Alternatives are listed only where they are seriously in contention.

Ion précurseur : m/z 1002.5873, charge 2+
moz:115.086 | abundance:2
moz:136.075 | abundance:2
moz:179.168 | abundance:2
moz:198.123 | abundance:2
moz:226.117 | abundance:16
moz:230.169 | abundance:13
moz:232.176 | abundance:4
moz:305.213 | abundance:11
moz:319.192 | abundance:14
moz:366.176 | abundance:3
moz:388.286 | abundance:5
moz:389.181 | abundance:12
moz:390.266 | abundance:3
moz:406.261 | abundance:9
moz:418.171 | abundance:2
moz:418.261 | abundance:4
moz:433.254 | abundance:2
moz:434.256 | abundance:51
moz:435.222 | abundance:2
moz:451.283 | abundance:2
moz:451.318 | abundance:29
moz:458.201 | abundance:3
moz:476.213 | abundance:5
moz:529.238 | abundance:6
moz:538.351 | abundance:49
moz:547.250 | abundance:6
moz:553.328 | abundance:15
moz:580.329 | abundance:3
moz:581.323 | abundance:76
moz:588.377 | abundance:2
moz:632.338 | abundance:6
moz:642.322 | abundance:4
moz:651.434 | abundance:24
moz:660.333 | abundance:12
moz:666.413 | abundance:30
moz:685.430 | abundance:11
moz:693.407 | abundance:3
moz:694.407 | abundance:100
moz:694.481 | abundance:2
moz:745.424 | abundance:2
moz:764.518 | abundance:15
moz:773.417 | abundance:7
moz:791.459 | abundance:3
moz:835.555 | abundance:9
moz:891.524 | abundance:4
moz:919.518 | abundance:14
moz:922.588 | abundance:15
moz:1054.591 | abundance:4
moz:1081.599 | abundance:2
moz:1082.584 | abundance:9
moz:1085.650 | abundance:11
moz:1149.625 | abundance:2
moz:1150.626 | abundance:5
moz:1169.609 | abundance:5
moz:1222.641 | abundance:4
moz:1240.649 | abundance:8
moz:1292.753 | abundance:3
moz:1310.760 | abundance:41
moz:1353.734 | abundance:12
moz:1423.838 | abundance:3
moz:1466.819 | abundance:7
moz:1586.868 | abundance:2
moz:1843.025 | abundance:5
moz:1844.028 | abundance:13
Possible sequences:
  [TMTpro]-EFLPQYSALISK[TMTpro] 99%
Mass error: +0.6 ppm
Share of listed intensity explained: 82%
Bonds covered: 11 of 11
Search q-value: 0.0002
Protein match: Interferon gamma inducible protein 47 (Ifi47, Q99M59)
Protein positions: 23-34
Measured neutral mass: 2003.160 Da
Peaks accounted for:
694.407  b3
581.323  b2
434.256  b1
538.351  y2
1310.760  y9
666.413  a3
451.318  y1
651.434  y3
226.117  internal PQ
553.328  a2
764.518  y4
922.588  y6
919.518  b5
660.333  internal PQYSAL
1353.734  b9
389.181  internal PQY
305.213  tag ion
1085.650  y7
1082.584  b6
406.261  a1
835.555  y5
1240.649  b8
1466.819  b10
547.250  internal PQYSA
1169.609  b7
476.213  internal PQYS
891.524  a5
1222.641  b8-H2O
1054.591  a6
791.459  b4
1423.838  y10
1292.753  y9-H2O
435.222  internal YSAL
136.075  Y immonium
198.123  internal PQ-CO

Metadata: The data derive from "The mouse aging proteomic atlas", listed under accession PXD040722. The sample comes from Mus musculus. Experimental condition: strain: C57BL/6J; genotype: wild type; mixed in run: ages 6, 15, 24 and 30 months. The peptides result from digestion with trypsin. The measurements were made on Orbitrap Fusion Lumos.